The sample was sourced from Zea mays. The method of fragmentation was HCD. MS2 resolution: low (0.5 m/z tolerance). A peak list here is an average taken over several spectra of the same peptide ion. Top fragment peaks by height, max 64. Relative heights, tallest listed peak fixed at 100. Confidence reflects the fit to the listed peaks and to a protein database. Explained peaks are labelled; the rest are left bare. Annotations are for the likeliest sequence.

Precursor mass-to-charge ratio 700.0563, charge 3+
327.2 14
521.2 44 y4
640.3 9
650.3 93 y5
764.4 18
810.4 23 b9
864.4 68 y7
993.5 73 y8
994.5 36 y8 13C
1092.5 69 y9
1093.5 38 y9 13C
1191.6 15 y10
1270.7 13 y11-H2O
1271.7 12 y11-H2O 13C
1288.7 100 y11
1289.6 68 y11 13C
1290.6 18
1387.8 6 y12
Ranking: {"AAEALGVVVPVVETLEQAFR": 0.90}
Modifications: none
Molecular formula: C95H156N24O29
Bond coverage: 8 of 19
Order not fixed by the main ion series: A1-V8, T14-L15, Q17-R20